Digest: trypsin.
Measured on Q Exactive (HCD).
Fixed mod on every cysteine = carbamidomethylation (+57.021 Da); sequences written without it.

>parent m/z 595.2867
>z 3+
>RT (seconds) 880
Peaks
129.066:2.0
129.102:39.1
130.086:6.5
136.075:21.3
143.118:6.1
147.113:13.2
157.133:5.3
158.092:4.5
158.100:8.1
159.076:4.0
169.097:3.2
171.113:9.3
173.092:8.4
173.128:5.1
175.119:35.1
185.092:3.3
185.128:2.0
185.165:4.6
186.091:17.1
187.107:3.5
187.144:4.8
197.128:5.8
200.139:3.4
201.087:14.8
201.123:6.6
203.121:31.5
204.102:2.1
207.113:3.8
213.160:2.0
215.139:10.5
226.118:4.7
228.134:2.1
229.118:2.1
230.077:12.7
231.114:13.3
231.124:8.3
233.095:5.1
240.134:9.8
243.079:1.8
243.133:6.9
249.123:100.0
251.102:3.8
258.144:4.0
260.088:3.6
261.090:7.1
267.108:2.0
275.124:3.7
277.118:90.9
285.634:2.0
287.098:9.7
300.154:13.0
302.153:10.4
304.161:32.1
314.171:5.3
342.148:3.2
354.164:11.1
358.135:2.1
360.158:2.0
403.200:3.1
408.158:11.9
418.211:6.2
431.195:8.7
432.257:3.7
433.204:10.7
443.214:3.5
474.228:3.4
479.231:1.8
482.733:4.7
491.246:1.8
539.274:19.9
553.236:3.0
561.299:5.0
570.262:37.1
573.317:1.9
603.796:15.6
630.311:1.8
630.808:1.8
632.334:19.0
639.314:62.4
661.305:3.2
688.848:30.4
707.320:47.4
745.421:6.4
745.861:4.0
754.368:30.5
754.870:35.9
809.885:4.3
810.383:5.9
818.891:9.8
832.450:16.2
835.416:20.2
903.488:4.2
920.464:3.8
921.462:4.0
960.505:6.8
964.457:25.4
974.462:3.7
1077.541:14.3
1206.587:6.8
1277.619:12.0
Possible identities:
1. FEMVAEIEKHHEER - confident, 99%
PTMs: none
Elemental formula: C77H118N22O25S
Monoisotopic mass: 1782.8359 Da
Precursor mass error: +1.3 ppm
Order not fixed by the main ion series: E6-I7
Assigned peaks:
ion	m/z
y1	175.119
y2	304.161
y3	433.204
y4	570.262
y4²⁺	285.634
y5²⁺	354.164
y6	835.416
y6²⁺	418.211
y7	964.457
y7²⁺	482.733
y9	1206.587
y9²⁺	603.796
y10	1277.619
y10²⁺	639.314
y11²⁺	688.848
y12²⁺	754.368
y13²⁺	818.891
b2	277.118
b3	408.158
y1-NH3	158.092
y4-NH3	553.236
y10-H2O²⁺	630.311
y12-NH3²⁺	745.861
y13-H2O²⁺	809.885
y13-NH3²⁺	810.383
a2	249.123
internal VA-CO	143.118
internal VA	171.113
internal AE-CO	173.092
internal AE	201.087
internal MV-CO	203.121
internal EI-CO	215.139
internal MV	231.114
internal EM-CO	233.095
internal EK-H2O	240.134
internal EM-H2O	243.079
internal EI	243.133
internal EK	258.144
internal EM	261.090
internal HE	267.108
internal HH	275.124
internal VAE	300.154
internal MVA	302.153
internal AEI	314.171
internal EMV-H2O	342.148
internal EMV	360.158
internal EMVA	431.195
internal AEIE	443.214
y10-H2O²⁺ M+1	630.808
y12²⁺ M+1	754.870